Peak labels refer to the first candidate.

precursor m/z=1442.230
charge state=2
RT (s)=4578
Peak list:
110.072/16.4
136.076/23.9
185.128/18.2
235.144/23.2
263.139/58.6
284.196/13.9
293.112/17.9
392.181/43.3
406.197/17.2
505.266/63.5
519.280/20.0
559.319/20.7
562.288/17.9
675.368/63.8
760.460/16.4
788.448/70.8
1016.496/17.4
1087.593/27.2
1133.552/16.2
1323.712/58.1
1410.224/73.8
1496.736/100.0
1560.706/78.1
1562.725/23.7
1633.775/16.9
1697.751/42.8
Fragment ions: [(185.128, "y1 +R[Label:13C(6)15N(4)]"), (559.319, "y4 +NLF"), (1560.706, "y13"), (1697.751, "y14 +H"), (1133.552, "y20 2+"), (263.139, "b2 +VY"), (392.181, "b3 +E"), (505.266, "b4 +L"), (675.368, "b6 +LG"), (788.448, "b7 +L"), (1087.593, "b10 +LGE"), (1323.712, "b12 +VH"), (1496.736, "y13-CH4SO"), (235.144, "a2"), (760.460, "a7"), (1410.224, "p-CH4SO 2+"), (284.196, "int. LLG"), (293.112, "int. YE"), (406.197, "int. YEL"), (519.280, "int. YELL"), (110.072, "immonium H"), (136.076, "immonium Y")]
Sequence: VYELLGLLGEVHPSEM[Oxidation]INNAENLFR[Label:13C(6)15N(4)] (high)
Formula: C122[13C]6H201N29[15N]4O40S
Calculated monoisotopic mass: 2882.4512 Da
Matched intensity: 92%
Bond coverage: 11 of 24
Protein: DNA-dependent protein kinase catalytic subunit (PRKDC, P78527)
Residues: 174-198
Order not shown by the fragments: V1-Y2, L8-E10, P13-E21, N22-F24

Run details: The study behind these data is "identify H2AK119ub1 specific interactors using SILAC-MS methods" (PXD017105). Species: Homo sapiens. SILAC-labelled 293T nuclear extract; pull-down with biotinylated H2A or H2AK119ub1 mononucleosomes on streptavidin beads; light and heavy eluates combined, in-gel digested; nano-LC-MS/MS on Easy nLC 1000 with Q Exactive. Sample conditions: strain: HEK293T; material: nuclear extract pull-down; extract: mononucleosome pull-down, in-gel digest; bait: H2AK119ub1 mononucleosome and unmodified H2A mononucleosome mixed. Proteolysis was carried out with trypsin. The measurements used Q Exactive as the mass spectrometer and HCD for fragmentation.